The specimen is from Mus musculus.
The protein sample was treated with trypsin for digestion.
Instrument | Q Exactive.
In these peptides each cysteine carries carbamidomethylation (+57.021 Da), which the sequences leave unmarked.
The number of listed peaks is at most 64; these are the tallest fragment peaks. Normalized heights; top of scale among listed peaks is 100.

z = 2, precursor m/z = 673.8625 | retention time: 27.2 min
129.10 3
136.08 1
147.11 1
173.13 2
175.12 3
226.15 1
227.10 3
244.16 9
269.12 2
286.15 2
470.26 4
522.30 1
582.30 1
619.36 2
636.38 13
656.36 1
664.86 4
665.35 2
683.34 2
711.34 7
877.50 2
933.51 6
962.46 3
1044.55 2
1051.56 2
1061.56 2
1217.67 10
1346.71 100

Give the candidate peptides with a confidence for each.
ERQPAEPPGPLR
Chance of being right: 99%
Other contenders: none close

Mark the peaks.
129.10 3 ?
136.08 1 ?
147.11 1 ?
173.13 2 ?
175.12 3 y1
226.15 1 ?
227.10 3 ?
244.16 9 ?
269.12 2 b2-17
286.15 2 b2
470.26 4 ?
522.30 1 y5-17
582.30 1 b5
619.36 2 y6-17
636.38 13 y6
656.36 1 ?
664.86 4 p-18^2
665.35 2 p-17^2
683.34 2 a6
711.34 7 b6
877.50 2 ?
933.51 6 y9
962.46 3 b9
1044.55 2 y10-17
1051.56 2 ?
1061.56 2 y10
1217.67 10 y11
1346.71 100 p

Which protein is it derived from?
Tensin-1 (Tns1, E9Q0S6), residues 1038 to 1049.

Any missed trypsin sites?
1 missed: after R2.

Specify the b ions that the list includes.
b2, b5, b6 and b9.

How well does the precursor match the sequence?
The mass error is +0.1 ppm, as the calculated m/z is 673.8624.